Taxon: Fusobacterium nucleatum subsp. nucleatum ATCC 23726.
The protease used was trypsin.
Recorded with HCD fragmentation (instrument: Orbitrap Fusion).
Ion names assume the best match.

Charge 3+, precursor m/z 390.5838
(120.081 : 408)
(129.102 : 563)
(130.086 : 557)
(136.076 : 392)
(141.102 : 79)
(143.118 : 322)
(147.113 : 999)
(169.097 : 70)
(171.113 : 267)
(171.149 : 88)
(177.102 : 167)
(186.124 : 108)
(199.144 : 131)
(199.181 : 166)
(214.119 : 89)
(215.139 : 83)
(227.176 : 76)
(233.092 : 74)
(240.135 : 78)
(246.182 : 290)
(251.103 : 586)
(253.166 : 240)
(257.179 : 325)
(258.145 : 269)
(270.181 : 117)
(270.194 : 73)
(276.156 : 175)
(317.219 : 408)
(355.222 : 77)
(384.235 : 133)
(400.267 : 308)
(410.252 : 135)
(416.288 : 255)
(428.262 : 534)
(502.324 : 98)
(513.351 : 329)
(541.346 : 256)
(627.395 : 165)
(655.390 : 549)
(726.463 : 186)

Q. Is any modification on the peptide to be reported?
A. Modifications to report: none.

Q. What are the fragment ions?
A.
147.11,y1 +K
246.18,y2 +V
317.22,y3 +A
416.29,y4 +V
270.19,b2 +LR
428.26,b4 +GT
541.35,b5 +L
655.39,b6 +N
129.10,y1-H2O
130.09,y1-NH3
253.17,b2-NH3
410.25,b4-H2O
400.27,a4
513.35,a5
627.40,a6
143.12,int(VA-CO)
171.11,int(VA)
171.15,int(VV-CO)
186.12,int(NV-CO)
199.14,int(VV)
214.12,int(NV)
215.14,int(TL)
270.18,int(VVA)

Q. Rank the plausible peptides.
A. LRGTLNVVAVK
Chance of being right: 0.99
Could also be: none

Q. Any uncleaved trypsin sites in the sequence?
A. Missed cleavages: 1; C-terminal to R2.

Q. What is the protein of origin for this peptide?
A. Chaperonin GroEL (groEL, Q8R5X7), residues 265 to 275.